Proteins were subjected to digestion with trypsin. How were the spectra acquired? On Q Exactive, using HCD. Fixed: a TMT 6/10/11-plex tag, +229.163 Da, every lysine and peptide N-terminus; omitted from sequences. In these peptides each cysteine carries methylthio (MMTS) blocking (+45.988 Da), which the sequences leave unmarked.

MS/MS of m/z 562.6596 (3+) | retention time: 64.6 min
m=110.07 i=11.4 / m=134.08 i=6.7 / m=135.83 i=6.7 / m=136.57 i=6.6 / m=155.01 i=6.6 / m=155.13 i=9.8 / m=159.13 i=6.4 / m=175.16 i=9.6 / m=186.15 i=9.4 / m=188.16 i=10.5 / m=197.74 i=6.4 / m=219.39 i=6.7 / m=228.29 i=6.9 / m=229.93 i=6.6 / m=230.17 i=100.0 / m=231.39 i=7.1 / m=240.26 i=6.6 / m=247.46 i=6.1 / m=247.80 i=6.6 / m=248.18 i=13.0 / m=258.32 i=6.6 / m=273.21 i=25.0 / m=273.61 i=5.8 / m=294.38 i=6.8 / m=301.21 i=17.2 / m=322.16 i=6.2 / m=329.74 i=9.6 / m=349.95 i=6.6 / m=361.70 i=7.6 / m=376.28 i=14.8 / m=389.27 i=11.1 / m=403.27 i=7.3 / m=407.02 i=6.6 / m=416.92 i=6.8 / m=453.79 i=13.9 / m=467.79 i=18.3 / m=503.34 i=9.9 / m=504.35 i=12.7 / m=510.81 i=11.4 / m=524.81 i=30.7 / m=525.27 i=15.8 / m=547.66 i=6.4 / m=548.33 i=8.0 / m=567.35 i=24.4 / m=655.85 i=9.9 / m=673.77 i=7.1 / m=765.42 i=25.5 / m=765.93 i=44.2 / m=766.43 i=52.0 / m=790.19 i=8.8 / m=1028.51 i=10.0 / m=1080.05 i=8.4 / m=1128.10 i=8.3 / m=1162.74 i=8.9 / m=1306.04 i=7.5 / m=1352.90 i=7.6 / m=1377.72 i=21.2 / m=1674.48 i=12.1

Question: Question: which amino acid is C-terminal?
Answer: Lysine (K)

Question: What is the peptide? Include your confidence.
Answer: AKFENLCK [99%]

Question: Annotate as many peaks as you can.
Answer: 376.28 = y1 +K; 525.27 = y2 +C; 1028.51 = y6; 301.21 = b1 +A; 329.74 = b2²⁺ +K; 403.27 = b3²⁺ +F; 467.79 = b4²⁺ +E; 524.81 = b5²⁺ +N; 655.85 = b7²⁺ +LC; 273.21 = a1; 230.17 = intact tag

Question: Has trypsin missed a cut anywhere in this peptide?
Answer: Total missed: 1 (after K2).

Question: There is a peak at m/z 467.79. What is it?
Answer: The peak at m/z 467.79 is the ion b4²⁺, which here means the first 4 residues (AKFE), charge 2+.

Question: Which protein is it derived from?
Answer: Heat shock protein HSP 90-beta (HSP90AB1, P30947), residues 560 to 567; it is shared, with other genes numbering 1.

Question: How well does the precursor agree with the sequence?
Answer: Using the theoretical m/z of 562.6610, one obtains an error of -2.6 ppm.